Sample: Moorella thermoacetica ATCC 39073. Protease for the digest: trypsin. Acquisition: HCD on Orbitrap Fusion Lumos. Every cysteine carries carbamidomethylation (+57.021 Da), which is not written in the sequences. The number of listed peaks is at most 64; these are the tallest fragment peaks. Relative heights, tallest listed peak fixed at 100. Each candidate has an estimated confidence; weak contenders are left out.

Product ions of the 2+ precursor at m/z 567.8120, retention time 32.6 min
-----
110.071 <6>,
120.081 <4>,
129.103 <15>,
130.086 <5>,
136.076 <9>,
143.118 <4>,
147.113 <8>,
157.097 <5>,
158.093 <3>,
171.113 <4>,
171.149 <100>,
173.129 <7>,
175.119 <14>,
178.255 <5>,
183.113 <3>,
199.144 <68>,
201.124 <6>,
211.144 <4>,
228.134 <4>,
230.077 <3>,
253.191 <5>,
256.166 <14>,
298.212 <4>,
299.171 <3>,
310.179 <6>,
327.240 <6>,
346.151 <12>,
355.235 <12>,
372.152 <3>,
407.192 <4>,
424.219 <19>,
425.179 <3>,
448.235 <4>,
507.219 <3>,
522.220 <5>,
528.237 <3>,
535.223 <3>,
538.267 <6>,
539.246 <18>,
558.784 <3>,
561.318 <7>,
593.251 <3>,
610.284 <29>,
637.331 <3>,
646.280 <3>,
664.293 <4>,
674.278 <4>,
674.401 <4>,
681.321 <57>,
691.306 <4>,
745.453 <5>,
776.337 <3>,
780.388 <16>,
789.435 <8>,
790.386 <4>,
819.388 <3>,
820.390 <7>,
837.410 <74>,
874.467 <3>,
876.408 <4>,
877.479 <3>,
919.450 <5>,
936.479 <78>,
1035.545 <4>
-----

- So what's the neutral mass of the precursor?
  1133.609 Da, calculated as (m/z − 1.00728) × 2.

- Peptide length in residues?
  11 residues in total.

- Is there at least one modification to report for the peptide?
  No, there is none to report.

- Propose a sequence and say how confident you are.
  {"VVVGVAADNYK": 0.99}

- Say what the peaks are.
  171.149 a2
936.479 y9
837.410 y8
199.144 b2
681.321 y6
610.284 y5
424.219 y3
539.246 y4
780.388 y7
129.103 y1-H2O
256.166 internal VVG
355.235 b4
136.076 Imm-Y
147.113 y1
820.390 y8-NH3
310.179 y2
327.240 a4
919.450 y9-NH3
157.097 internal VG
522.220 y4-NH3
130.086 y1-NH3
407.192 y3-NH3
1035.545 y10
228.134 internal GVA
298.212 b3
143.118 internal VA-CO
664.293 y6-NH3
171.113 internal VA
299.171 internal GVAA
593.251 y5-NH3
372.152 internal AADN
230.077 internal DN

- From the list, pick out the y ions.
  y1, y2, y3, y4, y5, y6, y7, y8, y9 and y10.

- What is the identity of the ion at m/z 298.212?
  m/z 298.212 = b3; the first 3 residues (VVV), charge 1+.

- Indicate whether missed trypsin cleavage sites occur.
  No missed sites.